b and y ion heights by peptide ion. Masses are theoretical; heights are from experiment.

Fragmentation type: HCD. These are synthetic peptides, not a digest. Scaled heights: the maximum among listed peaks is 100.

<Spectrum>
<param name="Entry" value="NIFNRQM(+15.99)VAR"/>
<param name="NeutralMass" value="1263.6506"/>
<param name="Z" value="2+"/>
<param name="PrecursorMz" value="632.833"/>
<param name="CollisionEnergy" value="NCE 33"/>
<mz_values>175.119 228.134 246.156 345.224 519.269 620.318 645.347 773.405 1019.509 1090.546</mz_values>
<intensity_values>100 48 17 7 8 11 12 9 9 22</intensity_values>
<label>"y1+" "b2+" "y2+" "y3+" "y8++" "y5+" "b5+" "b6+" "b8+" "b9+"</label>
</Spectrum>

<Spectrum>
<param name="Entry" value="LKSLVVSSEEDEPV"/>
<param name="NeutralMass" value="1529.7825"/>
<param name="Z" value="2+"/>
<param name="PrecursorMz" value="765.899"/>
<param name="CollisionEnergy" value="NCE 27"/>
<mz_values>118.086 215.139 242.186 344.182 442.302 459.209 541.371 588.251 594.311 640.439 658.833 707.359 717.294 727.471 804.326 814.503 891.358 943.546 990.426 1072.589 1089.495 1187.615 1202.579 1316.658</mz_values>
<intensity_values>1 100 2 2 1 1 7 1 2 12 2 3 1 3 1 1 2 2 2 3 1 5 1 37</intensity_values>
<label>"y1+" "y2+" "b2+" "y3+" "b4+" "y4+" "b5+" "y5+" "b11++" "b6+" "b12++" "b13++" "y6+" "b7+" "y7+" "b8+" "y8+" "b9+" "y9+" "b10+" "y10+" "b11+" "y11+" "b12+"</label>
</Spectrum>

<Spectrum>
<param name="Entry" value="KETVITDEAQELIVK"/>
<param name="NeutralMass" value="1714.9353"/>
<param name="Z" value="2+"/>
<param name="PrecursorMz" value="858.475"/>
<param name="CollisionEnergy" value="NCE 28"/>
<mz_values>147.113 246.181 258.145 359.193 359.265 458.261 472.349 571.345 622.804 672.393 679.346 787.420 800.488 929.530 1044.557 1115.558 1145.605 1244.600 1258.689 1458.805 1470.769</mz_values>
<intensity_values>37 28 32 13 24 16 13 48 43 27 26 12 11 15 78 9 100 26 63 29 12</intensity_values>
<label>"y1+" "y2+" "b2+" "b3+" "y3+" "b4+" "y4+" "b5+" "b11++" "b6+" "b12++" "b7+" "y7+" "y8+" "y9+" "b10+" "y10+" "b11+" "y11+" "y13+" "b13+"</label>
</Spectrum>